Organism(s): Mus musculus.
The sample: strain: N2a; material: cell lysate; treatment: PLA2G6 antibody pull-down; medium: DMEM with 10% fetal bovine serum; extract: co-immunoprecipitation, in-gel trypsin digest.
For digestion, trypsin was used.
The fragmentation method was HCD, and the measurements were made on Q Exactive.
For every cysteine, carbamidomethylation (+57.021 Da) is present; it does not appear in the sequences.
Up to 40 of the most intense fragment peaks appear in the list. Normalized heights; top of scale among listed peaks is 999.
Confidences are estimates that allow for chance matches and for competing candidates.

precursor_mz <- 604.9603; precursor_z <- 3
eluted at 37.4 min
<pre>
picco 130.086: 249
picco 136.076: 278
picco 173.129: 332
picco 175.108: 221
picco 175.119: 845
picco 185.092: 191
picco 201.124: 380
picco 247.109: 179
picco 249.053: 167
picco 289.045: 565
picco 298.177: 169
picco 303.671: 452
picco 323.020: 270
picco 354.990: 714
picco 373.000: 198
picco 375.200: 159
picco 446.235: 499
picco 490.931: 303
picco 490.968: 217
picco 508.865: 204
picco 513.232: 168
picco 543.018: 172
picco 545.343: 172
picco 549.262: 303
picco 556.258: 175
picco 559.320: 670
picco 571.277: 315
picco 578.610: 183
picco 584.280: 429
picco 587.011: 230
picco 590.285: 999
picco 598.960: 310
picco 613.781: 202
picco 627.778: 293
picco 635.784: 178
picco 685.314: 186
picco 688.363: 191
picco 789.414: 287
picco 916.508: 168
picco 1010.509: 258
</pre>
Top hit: TTLQVDTLNTELAAER with a calcium ion in place of two protons (+37.947 Da) (unlocalised), 0.90
Source protein: Myosin-10 (Myh10, Q61879)
Location: 1762-1777
Organism: Mus musculus
Matched peaks: 175.11 a2; 175.12 y1; 185.09 b2-H2O; 298.18 b3-H2O; 375.20 y3; 446.24 y4; 559.32 y5; 571.28 y15^3; 598.96 precursor-H2O^3; 635.78 y11^2; 685.31 y12^2; 688.36 y6; 789.41 y7